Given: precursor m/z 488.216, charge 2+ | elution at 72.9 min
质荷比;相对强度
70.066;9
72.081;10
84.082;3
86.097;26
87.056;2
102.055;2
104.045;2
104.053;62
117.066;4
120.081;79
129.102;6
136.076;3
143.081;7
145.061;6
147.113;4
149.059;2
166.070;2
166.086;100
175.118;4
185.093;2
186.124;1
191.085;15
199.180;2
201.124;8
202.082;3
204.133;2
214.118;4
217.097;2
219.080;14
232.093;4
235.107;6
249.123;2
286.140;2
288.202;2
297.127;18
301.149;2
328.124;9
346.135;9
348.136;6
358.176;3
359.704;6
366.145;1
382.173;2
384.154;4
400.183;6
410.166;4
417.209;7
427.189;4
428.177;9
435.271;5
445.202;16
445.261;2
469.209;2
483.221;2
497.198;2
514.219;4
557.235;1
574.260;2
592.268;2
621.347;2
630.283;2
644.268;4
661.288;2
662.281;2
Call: SGSNVFSMF
Conf.: 99%
Could also be: none
Formula: C43H62N10O14S; Cleavages seen: 7 of 8; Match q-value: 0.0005; Protein match: EF-hand domain-containing protein (PSYICH_LOCUS14767, A0A9P0D530); Protein positions: 41-49; Organism: Psylliodes chrysocephalus; Observed mass: 974.417 Da; Residues whose order the peaks leave open: S1-G2
Peak labels:
  72.08 imm. V
  87.06 imm. N
  104.05 imm. M
  117.07 a2
  120.08 imm. F
  145.06 b2
  166.09 y1
  186.12 int NV-CO
  191.09 int SM-CO
  202.08 int SN
  214.12 int NV
  217.10 int FS-H2O
  219.08 int SM
  232.09 b3
  235.11 int FS
  297.13 y2
  301.15 int SNV
  328.12 b4-H2O
  346.14 b4
  366.15 y3-H2O
  384.15 y3
  417.21 a5
  427.19 b5-H2O
  428.18 b5-NH3
  445.20 b5
  574.26 b6-H2O
  592.27 b6
  661.29 b7-H2O
  662.28 b7-NH3

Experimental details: Sample origin: Psylliodes chrysocephalus. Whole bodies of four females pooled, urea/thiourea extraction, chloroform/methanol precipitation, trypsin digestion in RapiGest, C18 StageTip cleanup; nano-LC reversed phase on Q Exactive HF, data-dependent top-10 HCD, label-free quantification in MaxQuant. Sample conditions: material: whole body, adult females (pool of 4). Cleavage enzyme: trypsin. The data were collected using HCD fragmentation.